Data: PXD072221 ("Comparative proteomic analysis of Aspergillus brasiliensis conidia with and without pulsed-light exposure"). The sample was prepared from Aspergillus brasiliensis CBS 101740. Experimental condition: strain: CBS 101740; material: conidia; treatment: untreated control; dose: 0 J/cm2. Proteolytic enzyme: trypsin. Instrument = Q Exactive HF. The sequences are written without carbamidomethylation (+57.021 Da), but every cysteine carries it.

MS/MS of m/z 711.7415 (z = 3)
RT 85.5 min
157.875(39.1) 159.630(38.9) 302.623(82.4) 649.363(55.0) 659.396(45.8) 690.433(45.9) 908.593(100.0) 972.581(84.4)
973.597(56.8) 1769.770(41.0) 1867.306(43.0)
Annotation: 649.363 -> y_5; 972.581 -> y_8 +PII; 690.433 -> b_7; 908.593 -> y_8-CH4SO
Proposed peptide: HGVLALVDENLPIIM[Oxidation]ILTR - 0.60
Observed mass: 2132.203 Da